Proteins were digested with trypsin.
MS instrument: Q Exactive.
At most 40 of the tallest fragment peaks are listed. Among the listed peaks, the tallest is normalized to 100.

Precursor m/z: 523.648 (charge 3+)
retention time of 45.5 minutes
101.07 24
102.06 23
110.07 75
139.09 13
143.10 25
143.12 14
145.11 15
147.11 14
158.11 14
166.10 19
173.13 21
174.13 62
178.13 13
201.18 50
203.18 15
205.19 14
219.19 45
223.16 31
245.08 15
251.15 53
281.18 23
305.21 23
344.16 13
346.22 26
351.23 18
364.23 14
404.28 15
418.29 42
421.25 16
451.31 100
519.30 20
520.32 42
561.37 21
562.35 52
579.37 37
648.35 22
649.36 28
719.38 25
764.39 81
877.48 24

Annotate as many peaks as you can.
| m/z | ion |
|---|---|
| 451.31 | y1 |
| 764.39 | b7 |
| 110.07 | imm H |
| 251.15 | b2 |
| 562.35 | y2-NH3 |
| 520.32 | b5 |
| 579.37 | y2 |
| 223.16 | a2 |
| 649.36 | b6 |
| 346.22 | b3-H2O |
| 101.07 | imm Q |
| 877.48 | b8 |
| 102.06 | imm E |
| 305.21 | whole tag |
| 561.37 | y2-H2O |
| 421.25 | b4 |
| 245.08 | internal ED |
| 364.23 | b3 |

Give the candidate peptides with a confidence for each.
1. HLLGVEDLLQK(+304.21) | 99%

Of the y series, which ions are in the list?
y1 and y2.